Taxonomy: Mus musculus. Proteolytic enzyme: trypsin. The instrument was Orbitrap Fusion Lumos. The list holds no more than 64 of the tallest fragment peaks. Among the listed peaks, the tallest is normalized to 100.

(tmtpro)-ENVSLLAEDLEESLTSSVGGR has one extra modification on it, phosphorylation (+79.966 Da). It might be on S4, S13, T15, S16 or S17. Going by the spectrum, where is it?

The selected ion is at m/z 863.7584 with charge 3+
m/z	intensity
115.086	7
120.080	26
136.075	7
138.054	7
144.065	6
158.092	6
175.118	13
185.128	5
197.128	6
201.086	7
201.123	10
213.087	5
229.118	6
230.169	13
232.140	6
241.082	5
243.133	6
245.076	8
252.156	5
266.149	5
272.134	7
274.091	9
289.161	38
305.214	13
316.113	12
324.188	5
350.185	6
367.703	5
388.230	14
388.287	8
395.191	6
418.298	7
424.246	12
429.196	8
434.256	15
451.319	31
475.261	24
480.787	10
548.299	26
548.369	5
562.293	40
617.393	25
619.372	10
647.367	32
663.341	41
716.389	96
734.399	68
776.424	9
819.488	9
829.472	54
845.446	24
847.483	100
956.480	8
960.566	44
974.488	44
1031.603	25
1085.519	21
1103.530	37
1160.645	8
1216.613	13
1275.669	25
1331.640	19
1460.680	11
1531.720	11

site: S13 | peptide: (tmtpro)-ENVSLLAEDLEES(ph)LTSSVGGR. Ion evidence (y7 at 663.341 and y8 at 776.424) fits S13, not T15. Judged by y6 at 562.293, y7 at 663.341 and y8 at 776.424, the fit is to S13 and not to S16. S13 accounts for y5 at 475.261, y6 at 562.293 and y7 at 663.341, which S17 cannot do.

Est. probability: 99%
Labelled peaks:
| m/z | ion |
|---|---|
| 158.092 | y1-NH3 |
| 175.118 | y1 |
| 185.128 | LA internal |
| 201.086 | AE internal |
| 201.123 | SL internal |
| 229.118 | DL internal |
| 232.140 | y2 |
| 243.133 | LE internal |
| 245.076 | ED internal |
| 272.134 | y3-NH3 |
| 289.161 | y3 |
| 305.214 | whole tag |
| 316.113 | AED internal |
| 388.230 | y4 |
| 429.196 | LAED internal |
| 434.256 | b1 |
| 475.261 | y5 |
| 548.299 | b2 |
| 562.293 | y6 |
| 619.372 | a3 |
| 647.367 | b3 |
| 663.341 | y7 |
| 716.389 | b4-H2O |
| 734.399 | b4 |
| 776.424 | y8 |
| 819.488 | a5 |
| 829.472 | b5-H2O |
| 845.446 | y9-H3PO4 |
| 847.483 | b5 |
| 960.566 | b6 |
| 974.488 | y10-H3PO4 |
| 1031.603 | b7 |
| 1103.530 | y11-H3PO4 |
| 1160.645 | b8 |
| 1216.613 | y12-H3PO4 |
| 1275.669 | b9 |
| 1331.640 | y13-H3PO4 |
| 1460.680 | y14-H3PO4 |
| 1531.720 | y15-H3PO4 |